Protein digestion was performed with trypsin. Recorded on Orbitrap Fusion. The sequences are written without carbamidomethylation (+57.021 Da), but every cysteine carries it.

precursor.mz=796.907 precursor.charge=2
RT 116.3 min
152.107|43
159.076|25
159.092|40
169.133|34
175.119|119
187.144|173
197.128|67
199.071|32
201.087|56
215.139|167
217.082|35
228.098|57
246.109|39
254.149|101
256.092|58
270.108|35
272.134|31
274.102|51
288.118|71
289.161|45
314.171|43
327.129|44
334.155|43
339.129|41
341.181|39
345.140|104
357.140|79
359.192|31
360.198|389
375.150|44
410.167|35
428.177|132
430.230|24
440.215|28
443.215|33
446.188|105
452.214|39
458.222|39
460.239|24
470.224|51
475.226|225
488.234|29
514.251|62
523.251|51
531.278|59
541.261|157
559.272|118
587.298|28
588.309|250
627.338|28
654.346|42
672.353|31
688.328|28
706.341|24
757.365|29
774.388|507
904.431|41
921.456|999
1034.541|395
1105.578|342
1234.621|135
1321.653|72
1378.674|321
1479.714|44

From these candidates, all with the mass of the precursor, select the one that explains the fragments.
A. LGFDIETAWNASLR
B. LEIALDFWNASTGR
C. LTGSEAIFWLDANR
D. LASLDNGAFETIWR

C, which is LTGSEAIFWLDANR. Matched b and y fragment ions: 2 for A, 2 for B, 18 for C and 3 for D.

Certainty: 0.99
Ion assignments:
mz,ion
921.46,y7
774.39,y6
1034.54,y8
360.20,y3
1105.58,y9
1378.67,y12
588.31,y5
475.23,y4
187.14,a2
215.14,b2
541.26,b6-18
1234.62,y10
175.12,y1
559.27,b6
345.14,int(GSEA)
254.15,b3-18
1321.65,y11
288.12,int(SEA)
197.13,b2-18
531.28,a6
256.09,int(GSE-18)
228.10,int(TGS-18)
201.09,int(EA)
274.10,int(GSE)
470.22,b5-18
289.16,y2
1479.71,y13
375.15,int(TGSE)
314.17,int(EAI)
334.16,int(FW)
654.35,b7-18
904.43,y7-17
159.09,immonium W
246.11,int(TGS)
341.18,b4-18
217.08,int(SE)
270.11,int(SEA-18)
199.07,int(SE-18)
272.13,y2-17
359.19,b4
672.35,b7
488.23,b5
757.37,y6-17
159.08,int(TG)
460.24,a5